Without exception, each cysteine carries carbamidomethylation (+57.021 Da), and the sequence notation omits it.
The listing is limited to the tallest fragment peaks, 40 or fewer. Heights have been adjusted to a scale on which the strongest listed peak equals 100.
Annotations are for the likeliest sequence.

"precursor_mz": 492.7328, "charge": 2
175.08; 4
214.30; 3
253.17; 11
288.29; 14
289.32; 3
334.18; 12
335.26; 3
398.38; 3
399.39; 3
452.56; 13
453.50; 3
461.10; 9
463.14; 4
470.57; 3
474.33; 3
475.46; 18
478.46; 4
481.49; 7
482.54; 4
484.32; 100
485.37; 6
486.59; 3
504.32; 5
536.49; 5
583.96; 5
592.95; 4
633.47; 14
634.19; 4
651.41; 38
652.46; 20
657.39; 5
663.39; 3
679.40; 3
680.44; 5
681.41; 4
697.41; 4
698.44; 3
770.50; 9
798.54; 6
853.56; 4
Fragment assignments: 175.08 [y1], 288.29 [y2], 504.32 [y4], 651.41 [y5], 798.54 [y6], 334.18 [b2], 697.41 [b5], 633.47 [y5-H2O], 463.14 [b3-H2O], 679.40 [b5-H2O], 652.46 [y5 M+1]
Best match: WM[+15.9949]FSEIR - 98%
Modifications: oxidation on M2; Chemical formula: C45H65N11O12S; Theoretical neutral mass: 983.4535 Da; Mass error: -2.5 ppm; Matched intensity: 33%; Bonds covered: 5 of 6; Protein match: Neurobeachin (Nbea, Q9EPN1); Protein positions: 2197-2203; Order taken from the database: S4-E5

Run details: The sample under study is from Mus musculus. Experimental condition: run type: fraction series; material: brain; extract: whole proteome, in-gel tryptic digest; fraction: 2. The proteins were cleaved with trypsin. Instrument and fragmentation method: LTQ Orbitrap, CID. Fragment tolerance: 0.5 m/z.